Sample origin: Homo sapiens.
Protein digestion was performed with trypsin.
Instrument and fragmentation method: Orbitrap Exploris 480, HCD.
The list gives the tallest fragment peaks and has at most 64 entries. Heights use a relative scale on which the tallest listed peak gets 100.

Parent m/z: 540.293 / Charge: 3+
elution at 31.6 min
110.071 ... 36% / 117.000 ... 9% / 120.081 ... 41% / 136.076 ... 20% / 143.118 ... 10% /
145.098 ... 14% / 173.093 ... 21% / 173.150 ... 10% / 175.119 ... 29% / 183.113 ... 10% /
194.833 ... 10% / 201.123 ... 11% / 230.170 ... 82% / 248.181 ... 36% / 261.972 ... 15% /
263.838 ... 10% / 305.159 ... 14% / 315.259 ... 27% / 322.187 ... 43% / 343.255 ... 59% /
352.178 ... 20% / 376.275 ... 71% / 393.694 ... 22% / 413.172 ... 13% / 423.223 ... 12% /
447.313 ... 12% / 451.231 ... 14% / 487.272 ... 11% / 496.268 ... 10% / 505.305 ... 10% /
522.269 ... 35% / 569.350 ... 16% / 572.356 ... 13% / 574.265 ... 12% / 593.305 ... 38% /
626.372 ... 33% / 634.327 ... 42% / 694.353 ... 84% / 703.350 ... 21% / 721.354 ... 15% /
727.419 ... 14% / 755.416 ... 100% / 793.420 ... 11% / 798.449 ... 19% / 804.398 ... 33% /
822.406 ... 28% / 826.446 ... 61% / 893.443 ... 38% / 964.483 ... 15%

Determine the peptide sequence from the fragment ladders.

Precursor m/z 540.293, charge 3+, neutral mass 1617.857 Da.

y ladder, starting at 19.018 for water plus a proton, read from the C-terminus:
y1 175.119: +156.101 = R
y2 322.187: +147.068 = F
y3 451.231: +129.044 = E
y4 522.269: +71.038 = A
y5 593.305: +71.036 = A
y6 694.353: +101.048 = T
y7 793.420: +99.067 = V
MH+ - last y ion: 825.44 = unidentified residues

Beginning at a proton (1.007), read the b ions from the N-terminus:
b1 343.255: +342.248 = L/I with the terminal +229.16
b3 569.350: +226.095 = tentatively E + P, order unknown
b4 626.372: +57.022 = G
b5 755.416: +129.044 = E
b6 826.446: +71.030 = A

Sequence with mass gaps: [TMT6plex]-L{226.095}GEAVTAAEFR. L is written for L/I.

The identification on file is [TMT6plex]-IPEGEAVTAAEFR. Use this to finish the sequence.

226.095: PE, 226.095 by calculation
Its calculated mass is 1617.857 Da, and the precursor gives 1617.857.

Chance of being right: 99%
Labelled peaks: imm. F 120.081 | int. TA-CO 145.098 | int. TA 173.093 | y1 175.119 | int. VT-H2O 183.113 | int. VT 201.123 | cleaved tag 230.170 | y2-NH3 305.159 | a1 315.259 | y2 322.187 | b1 343.255 | y3 451.231 | y4 522.269 | b3 569.350 | y5 593.305 | b4 626.372 | y6 694.353 | a5 727.419 | b5 755.416 | y7 793.420 | b6 826.446